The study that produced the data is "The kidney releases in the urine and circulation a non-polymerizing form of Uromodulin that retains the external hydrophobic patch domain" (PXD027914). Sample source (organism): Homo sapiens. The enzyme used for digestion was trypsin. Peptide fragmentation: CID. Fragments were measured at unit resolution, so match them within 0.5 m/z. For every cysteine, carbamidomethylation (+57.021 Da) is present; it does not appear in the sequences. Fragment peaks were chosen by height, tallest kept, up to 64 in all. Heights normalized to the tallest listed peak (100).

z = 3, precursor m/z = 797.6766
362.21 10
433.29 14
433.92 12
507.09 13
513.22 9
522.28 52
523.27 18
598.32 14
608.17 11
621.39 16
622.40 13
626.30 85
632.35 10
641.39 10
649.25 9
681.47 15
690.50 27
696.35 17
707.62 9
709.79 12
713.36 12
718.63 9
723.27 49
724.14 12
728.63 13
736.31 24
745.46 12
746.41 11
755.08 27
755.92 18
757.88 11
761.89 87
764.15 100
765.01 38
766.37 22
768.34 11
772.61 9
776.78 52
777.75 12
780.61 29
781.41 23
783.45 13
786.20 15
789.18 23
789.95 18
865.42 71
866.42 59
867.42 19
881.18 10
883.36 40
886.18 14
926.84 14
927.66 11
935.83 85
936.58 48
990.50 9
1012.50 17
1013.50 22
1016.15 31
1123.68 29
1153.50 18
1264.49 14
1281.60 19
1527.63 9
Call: RTCVDIDECTEM[Oxidation]PFVCSQK (confident, 99%)
Chemical formula: C96H155N27O36S4 | Theoretical neutral mass: 2390.0011 Da | Mass error: +2.9 ppm | Intensity explained: 32% | Cleavages seen: 9 of 18 | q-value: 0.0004 | From protein: Low-density lipoprotein receptor-related protein 2 (LRP2, P98164) | Neutral mass: 2390.008 Da
Annotated peaks: y3 (362.21); y4 (522.28); y5 (621.39); y6 (768.34); y7 (865.42); y7^2 (433.29); y8 (1012.50); y12^2 (766.37); b5 (632.35); b6 (745.46); b11^2 (690.50); b12^2 (764.15); b14^2 (886.18); b15^2 (935.83); b11-18^2 (681.47); y4+i (523.27)